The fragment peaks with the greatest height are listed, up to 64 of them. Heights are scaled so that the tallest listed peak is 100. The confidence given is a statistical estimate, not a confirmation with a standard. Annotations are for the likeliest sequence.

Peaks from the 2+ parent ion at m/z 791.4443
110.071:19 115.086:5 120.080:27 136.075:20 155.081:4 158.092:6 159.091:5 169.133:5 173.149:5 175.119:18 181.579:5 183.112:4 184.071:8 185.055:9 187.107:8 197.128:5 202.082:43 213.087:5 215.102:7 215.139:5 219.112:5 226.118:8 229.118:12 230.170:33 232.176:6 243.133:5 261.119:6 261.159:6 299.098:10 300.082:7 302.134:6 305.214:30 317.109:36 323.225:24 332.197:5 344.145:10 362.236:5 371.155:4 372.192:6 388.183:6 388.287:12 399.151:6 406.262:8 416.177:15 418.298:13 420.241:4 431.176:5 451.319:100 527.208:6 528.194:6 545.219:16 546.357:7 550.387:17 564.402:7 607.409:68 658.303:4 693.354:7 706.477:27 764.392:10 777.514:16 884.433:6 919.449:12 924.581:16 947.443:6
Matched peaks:
y1 +K[TMTpro]: 451.319
y2 +V: 550.387
y3 +G: 607.409
y4 +V: 706.477
y5 +A: 777.514
y6 +F: 924.581
b2 +NS: 202.082
b3 +D: 317.109
b4 +V: 416.177
b5 +E: 545.219
b6 +I: 658.303
b2-H2O: 184.071
b2-NH3: 185.055
b3-H2O: 299.098
b3-NH3: 300.082
b4-NH3: 399.151
b5-H2O: 527.208
b5-NH3: 528.194
a4: 388.183
DV-CO internal: 187.107
DV internal: 215.102
EI-CO internal: 215.139
FA internal: 219.112
VE internal: 229.118
EI internal: 243.133
IF internal: 261.159
SDV internal: 302.134
IFA internal: 332.197
DVE internal: 344.145
SDVE internal: 431.176
imm. F: 120.080
cleaved tag: 305.214
Candidate sequences:
1) NSDVEIFAVGVK[TMTpro] (confidence 99%)
Modified residues: a TMTpro tag on K12
Elemental formula: C65[13C]7H117N15[15N]2O22
Theoretical neutral mass: 1580.8735 Da
Bond coverage: 10 of 11
Measured neutral mass: 1580.874 Da
Residues the ladder does not order: N1-S2

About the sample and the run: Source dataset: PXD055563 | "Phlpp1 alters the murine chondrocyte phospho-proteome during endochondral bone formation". Source organism: Mus musculus. Sample conditions: material: chondrocytes; extract: total protein (unenriched); fraction: 09. The digest was prepared with trypsin. Source instrument: Orbitrap Fusion Lumos.